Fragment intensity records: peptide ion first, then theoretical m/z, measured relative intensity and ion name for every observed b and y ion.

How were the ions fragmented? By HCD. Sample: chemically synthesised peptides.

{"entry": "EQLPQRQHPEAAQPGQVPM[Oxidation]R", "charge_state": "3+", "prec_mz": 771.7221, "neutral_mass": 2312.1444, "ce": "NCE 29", "msms": {"175.119": [5, "y1"], "258.108": [25, "b2"], "371.193": [8, "b3"], "400.708": [16, "y7^2+"], "419.207": [18, "y3"], "509.265": [22, "b8^2+"], "622.313": [30, "b10^2+"], "648.822": [45, "y12^2+"], "657.831": [30, "b11^2+"], "693.350": [36, "b12^2+"], "703.356": [7, "y6"], "757.379": [93, "b13^2+"], "800.408": [100, "y7"], "880.464": [9, "b7"], "928.467": [7, "y8"], "971.987": [37, "y17^2+"], "996.506": [5, "b18^2+"], "999.504": [12, "y9"], "1017.522": [66, "b8"], "1028.529": [8, "y18^2+"], "1070.541": [8, "y10"], "1296.636": [11, "y12"]}}

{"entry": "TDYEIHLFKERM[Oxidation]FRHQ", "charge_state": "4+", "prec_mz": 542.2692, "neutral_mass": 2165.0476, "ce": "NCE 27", "msms": {"147.076": [4, "y1"], "217.082": [23, "b2"], "469.915": [1, "y10^3+"], "515.602": [7, "y11^3+"], "553.296": [13, "y12^3+"], "574.293": [2, "y8^2+"], "596.310": [13, "y13^3+"], "647.827": [8, "y9^2+"], "650.665": [100, "y14^3+"], "689.007": [45, "y15^3+"], "704.369": [8, "y10^2+"], "772.899": [8, "y11^2+"], "829.441": [4, "y12^2+"], "893.962": [2, "y13^2+"]}}

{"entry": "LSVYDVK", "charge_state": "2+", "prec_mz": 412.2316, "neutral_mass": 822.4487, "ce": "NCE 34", "msms": {"147.113": [43, "y1"], "201.123": [22, "b2"], "246.181": [100, "y2"], "361.208": [32, "y3"], "524.271": [46, "y4"], "623.340": [30, "y5"], "710.372": [63, "y6"]}}

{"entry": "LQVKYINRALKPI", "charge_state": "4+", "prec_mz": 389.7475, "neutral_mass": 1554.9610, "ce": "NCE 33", "msms": {"132.102": [2, "y1"], "229.155": [100, "y2"], "242.150": [12, "b2"], "341.218": [2, "b3"], "357.250": [4, "y3"], "400.580": [2, "b10^3+"], "405.924": [4, "y10^3+"], "406.261": [8, "y7^2+"], "430.255": [3, "b7^2+"], "438.947": [2, "y11^3+"], "462.803": [9, "y8^2+"], "475.629": [15, "b12^3+"], "544.335": [13, "y9^2+"], "600.367": [3, "b10^2+"], "608.382": [9, "y10^2+"], "697.472": [6, "y6"], "811.515": [3, "y7"], "859.504": [29, "b7"], "924.599": [2, "y8"], "1086.642": [2, "b9"], "1087.662": [2, "y9"]}}

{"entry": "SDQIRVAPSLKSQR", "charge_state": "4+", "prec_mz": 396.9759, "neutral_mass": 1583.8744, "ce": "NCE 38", "msms": {"175.119": [60, "y1"], "203.066": [11, "b2"], "259.656": [8, "y4^2+"], "300.659": [1, "b5^2+"], "303.178": [10, "y2"], "316.198": [3, "y5^2+"], "331.125": [2, "b3"], "359.714": [6, "y6^2+"], "381.232": [8, "y10^3+"], "390.210": [100, "y3"], "408.240": [12, "y7^2+"], "418.926": [1, "y11^3+"], "443.759": [3, "y8^2+"], "461.612": [1, "y12^3+"], "493.293": [2, "y9^2+"], "499.955": [2, "y13^3+"], "518.305": [73, "y4"], "534.296": [1, "b10^2+"], "571.344": [3, "y10^2+"], "600.310": [5, "b5"], "627.886": [5, "y11^2+"], "631.389": [20, "y5"], "699.378": [1, "b6"], "718.421": [30, "y6"], "770.416": [2, "b7"], "815.473": [10, "y7"], "867.468": [7, "b8"], "886.510": [2, "y8"]}}

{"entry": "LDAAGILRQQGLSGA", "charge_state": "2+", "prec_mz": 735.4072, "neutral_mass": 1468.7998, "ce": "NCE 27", "msms": {"147.076": [13, "y2"], "229.118": [52, "b2"], "234.108": [90, "y3"], "300.155": [70, "b3"], "347.193": [9, "y4"], "371.193": [26, "b4"], "404.214": [23, "y5"], "428.214": [38, "b5"], "532.273": [10, "y6"], "533.804": [6, "b10^2+"], "541.298": [40, "b6"], "562.315": [55, "b11^2+"], "585.833": [12, "y12^2+"], "618.857": [25, "b12^2+"], "621.352": [8, "y13^2+"], "654.382": [10, "b7"], "660.331": [10, "y7"], "662.373": [33, "b13^2+"], "690.883": [7, "b14^2+"], "810.483": [27, "b8"], "816.432": [55, "y8"], "929.516": [100, "y9"], "938.542": [22, "b9"], "1042.600": [19, "y10"], "1066.600": [56, "b10"], "1099.622": [82, "y11"], "1123.622": [37, "b11"], "1170.659": [25, "y12"], "1236.706": [58, "b12"], "1241.696": [13, "y13"], "1323.738": [4, "b13"], "1356.723": [5, "y14"]}}

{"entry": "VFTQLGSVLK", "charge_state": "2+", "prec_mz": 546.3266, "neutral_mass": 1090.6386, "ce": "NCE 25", "msms": {"147.113": [8, "y1"], "247.144": [52, "b2"], "260.197": [5, "y2"], "348.192": [9, "b3"], "359.265": [2, "y3"], "372.734": [3, "y7^2+"], "423.258": [25, "y8^2+"], "446.297": [4, "y4"], "476.250": [3, "b4"], "496.792": [13, "y9^2+"], "503.319": [33, "y5"], "589.334": [5, "b5"], "616.403": [28, "y6"], "744.461": [20, "y7"], "845.509": [100, "y8"], "992.578": [12, "y9"]}}

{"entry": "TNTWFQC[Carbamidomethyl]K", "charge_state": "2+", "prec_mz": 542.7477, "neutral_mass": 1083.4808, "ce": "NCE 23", "msms": {"147.113": [7, "y1"], "216.098": [73, "b2"], "307.143": [19, "y2"], "317.146": [28, "b3"], "384.679": [3, "y5^2+"], "435.202": [30, "y3"], "492.224": [9, "y7^2+"], "503.225": [11, "b4"], "582.270": [71, "y4"], "650.293": [3, "b5"], "768.350": [59, "y5"], "778.352": [2, "b6"], "869.397": [100, "y6"], "938.383": [1, "b7"], "983.440": [5, "y7"]}}

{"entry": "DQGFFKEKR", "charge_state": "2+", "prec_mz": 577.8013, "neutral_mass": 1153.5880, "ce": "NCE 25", "msms": {"175.119": [22, "y1"], "244.093": [25, "b2"], "301.114": [17, "b3"], "303.214": [44, "y2"], "427.748": [2, "y6^2+"], "432.257": [8, "y3"], "448.183": [7, "b4"], "456.259": [36, "y7^2+"], "520.288": [100, "y8^2+"], "560.352": [6, "y4"], "595.251": [4, "b5"], "707.420": [25, "y5"], "723.346": [2, "b6"], "852.389": [23, "b7"], "854.488": [8, "y6"], "911.510": [43, "y7"], "980.484": [10, "b8"]}}

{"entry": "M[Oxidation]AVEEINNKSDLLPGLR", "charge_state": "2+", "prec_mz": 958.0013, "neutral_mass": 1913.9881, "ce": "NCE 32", "msms": {"175.119": [24, "y1"], "219.080": [31, "b2"], "318.148": [35, "b3"], "345.224": [5, "y3"], "442.277": [100, "y4"], "447.191": [10, "b4"], "555.361": [18, "y5"], "576.233": [11, "b5"], "613.846": [5, "y11^2+"], "668.445": [37, "y6"], "670.388": [9, "y12^2+"], "689.317": [6, "b6"], "734.910": [9, "y13^2+"], "783.472": [12, "y7"], "799.431": [15, "y14^2+"], "848.965": [13, "y15^2+"], "870.504": [47, "y8"], "884.484": [8, "y16^2+"], "998.599": [21, "y9"], "1112.642": [25, "y10"], "1226.685": [64, "y11"], "1247.557": [3, "b11"], "1339.769": [26, "y12"], "1360.641": [2, "b12"], "1468.812": [19, "y13"], "1473.725": [3, "b13"], "1597.854": [24, "y14"], "1696.923": [5, "y15"]}}